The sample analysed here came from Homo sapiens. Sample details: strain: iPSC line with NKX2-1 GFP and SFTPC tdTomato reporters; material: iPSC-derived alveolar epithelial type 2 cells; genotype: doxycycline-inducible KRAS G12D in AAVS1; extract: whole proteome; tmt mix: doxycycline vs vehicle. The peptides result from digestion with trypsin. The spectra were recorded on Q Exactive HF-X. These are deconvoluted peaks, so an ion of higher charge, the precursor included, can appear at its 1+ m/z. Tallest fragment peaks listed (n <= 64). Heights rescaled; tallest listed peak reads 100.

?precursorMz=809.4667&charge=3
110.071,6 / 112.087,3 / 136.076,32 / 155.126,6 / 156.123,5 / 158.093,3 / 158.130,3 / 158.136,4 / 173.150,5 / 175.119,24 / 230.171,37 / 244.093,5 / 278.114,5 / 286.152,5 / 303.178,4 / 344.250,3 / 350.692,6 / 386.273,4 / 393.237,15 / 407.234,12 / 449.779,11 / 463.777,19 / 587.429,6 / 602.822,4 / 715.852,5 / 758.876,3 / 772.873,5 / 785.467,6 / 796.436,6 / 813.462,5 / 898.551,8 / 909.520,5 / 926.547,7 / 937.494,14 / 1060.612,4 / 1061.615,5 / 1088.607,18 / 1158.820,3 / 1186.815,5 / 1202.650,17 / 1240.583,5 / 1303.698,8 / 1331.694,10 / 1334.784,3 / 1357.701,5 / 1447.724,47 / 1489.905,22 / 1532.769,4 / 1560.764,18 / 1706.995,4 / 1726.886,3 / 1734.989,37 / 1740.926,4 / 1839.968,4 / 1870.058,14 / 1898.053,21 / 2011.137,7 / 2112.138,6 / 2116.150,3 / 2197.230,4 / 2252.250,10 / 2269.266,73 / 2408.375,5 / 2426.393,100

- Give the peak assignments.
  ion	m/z
imm R-NH3	112.087
imm Y	136.076
y1-NH3	158.093
y1	175.119
tag ion	230.171
y2-NH3	286.152
y2	303.178
b1	587.429
y7	937.494
a4	1158.820
b4	1186.815
y10	1240.583
b7	1489.905
a9	1706.995
y12	1726.886
b9	1734.989
y13	1839.968
a10	1870.058
b10	1898.053
b11	2011.137
precursor	2426.393

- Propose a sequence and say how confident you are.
  [+229.1629]-K[+229.1629]IK[+229.1629]EGMDMNYIIQR (near certain, 99%)

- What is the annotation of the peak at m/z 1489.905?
  You are looking at b7 at m/z 1489.905, which corresponds to the first 7 residues (KIKEGMD), charge 1+.

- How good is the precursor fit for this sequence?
  theoretical_mz=809.4671; error=-0.5 ppm.